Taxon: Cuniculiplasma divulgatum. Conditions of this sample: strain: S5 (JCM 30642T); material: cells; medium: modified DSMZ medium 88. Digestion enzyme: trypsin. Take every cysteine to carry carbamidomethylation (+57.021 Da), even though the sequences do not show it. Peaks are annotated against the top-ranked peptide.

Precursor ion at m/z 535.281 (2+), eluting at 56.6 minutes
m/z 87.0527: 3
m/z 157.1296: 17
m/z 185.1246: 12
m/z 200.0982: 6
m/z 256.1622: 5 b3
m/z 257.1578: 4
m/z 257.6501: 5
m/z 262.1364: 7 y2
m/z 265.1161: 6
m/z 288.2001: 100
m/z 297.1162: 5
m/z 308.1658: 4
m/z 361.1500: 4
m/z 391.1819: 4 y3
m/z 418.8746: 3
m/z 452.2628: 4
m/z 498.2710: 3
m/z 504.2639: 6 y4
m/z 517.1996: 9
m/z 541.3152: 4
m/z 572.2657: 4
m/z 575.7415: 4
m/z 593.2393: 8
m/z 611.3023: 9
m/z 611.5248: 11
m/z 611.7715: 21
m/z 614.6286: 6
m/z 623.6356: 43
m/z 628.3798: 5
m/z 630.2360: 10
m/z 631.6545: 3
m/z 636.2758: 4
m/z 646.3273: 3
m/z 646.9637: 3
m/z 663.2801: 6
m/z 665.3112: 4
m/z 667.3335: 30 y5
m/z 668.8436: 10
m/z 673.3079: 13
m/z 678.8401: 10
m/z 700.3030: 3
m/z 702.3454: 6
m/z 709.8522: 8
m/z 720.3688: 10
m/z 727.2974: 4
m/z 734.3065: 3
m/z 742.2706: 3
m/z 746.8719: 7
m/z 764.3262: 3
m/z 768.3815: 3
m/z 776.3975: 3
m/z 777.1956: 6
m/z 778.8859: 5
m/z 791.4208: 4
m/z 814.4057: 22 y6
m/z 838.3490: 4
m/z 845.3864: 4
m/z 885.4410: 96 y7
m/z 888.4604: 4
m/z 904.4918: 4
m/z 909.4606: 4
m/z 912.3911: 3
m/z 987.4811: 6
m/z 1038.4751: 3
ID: ALAFYLEDK (99%)
Theoretical neutral mass: 1068.5492 Da | Cleavages seen: 6 of 8 | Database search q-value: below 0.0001 | Protein match: glutamate formimidoyltransferase (CPM_0208, A0A1N5SIF3) | Protein's organism: Cuniculiplasma divulgatum | Observed mass: 1068.547 Da | Order taken from the database: A1-L2, D8-K9